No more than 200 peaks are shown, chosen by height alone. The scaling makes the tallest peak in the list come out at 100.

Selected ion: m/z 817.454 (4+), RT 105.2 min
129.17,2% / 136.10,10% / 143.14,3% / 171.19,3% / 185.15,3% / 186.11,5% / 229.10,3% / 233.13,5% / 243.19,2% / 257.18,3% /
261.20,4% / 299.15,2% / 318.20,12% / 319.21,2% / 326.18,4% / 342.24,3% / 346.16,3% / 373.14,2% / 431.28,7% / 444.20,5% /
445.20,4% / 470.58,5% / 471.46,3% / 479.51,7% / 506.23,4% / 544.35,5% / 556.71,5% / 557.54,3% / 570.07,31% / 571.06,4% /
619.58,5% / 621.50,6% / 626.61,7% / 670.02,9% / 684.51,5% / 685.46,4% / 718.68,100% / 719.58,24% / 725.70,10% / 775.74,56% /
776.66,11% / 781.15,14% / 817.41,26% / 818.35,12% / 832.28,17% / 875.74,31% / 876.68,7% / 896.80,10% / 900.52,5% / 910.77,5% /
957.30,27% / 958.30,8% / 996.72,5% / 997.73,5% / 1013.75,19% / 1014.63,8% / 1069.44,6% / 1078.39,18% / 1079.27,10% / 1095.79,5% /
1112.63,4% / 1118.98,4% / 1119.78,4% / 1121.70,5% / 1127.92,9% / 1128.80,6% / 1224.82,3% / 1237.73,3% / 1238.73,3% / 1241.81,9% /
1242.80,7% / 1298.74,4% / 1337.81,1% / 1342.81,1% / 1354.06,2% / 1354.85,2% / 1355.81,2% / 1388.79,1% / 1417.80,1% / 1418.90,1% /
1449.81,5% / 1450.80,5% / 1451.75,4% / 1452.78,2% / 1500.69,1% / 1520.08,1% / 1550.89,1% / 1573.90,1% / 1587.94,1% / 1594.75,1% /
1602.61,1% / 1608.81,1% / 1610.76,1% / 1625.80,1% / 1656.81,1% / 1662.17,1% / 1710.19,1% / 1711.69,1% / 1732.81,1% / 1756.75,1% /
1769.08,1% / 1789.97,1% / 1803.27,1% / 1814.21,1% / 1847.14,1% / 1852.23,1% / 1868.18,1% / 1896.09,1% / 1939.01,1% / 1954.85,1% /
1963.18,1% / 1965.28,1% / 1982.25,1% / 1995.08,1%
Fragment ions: 570.07 [y10++] | 626.61 [y11++ +L] | 670.02 [y12++ +S] | 718.68 [y13++ +P] | 775.74 [y14++ +N] | 832.28 [y15++ +L] | 875.74 [y16++ +S] | 957.30 [y17++ +Y] | 1078.39 [y19++ +EL] | 1127.92 [y20++ +V] | 171.19 [b2+ +AV] | 318.20 [b3+ +F] | 431.28 [b4+ +L] | 544.35 [b5+ +L] | 900.52 [b8+ +QNN] | 1112.63 [b10+ +LV] | 1241.81 [b11+ +E] | 1354.85 [b12+ +L] | 1121.70 [y10-NH3+] | 996.72 [b9-NH3+] | 1095.79 [b10-NH3+] | 1224.82 [b11-NH3+] | 143.14 [a2+] | 1013.75 [b9+ or y18++] | 136.10 [immonium Y] | 1242.80 [b11+ isotope]
Top candidate: AVFLLQNNLVELYSLNPSLPTPQPVRTSR (very high, 99%)
Chemical formula: C148H240N40O43; Calculated mass: 3265.7823 Da; Cleavages seen: 16 of 28; Taxon: Homo sapiens

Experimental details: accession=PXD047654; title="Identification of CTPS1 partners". The biological material was derived from Homo sapiens. The sample: strain: HEK293T; material: cells; extract: GFP-Trap immunoprecipitate, on-bead tryptic digest. The digestion used trypsin. MS/MS on Orbitrap Fusion, fragmentation by HCD. Low-resolution MS/MS; allow 0.5 m/z on fragment masses.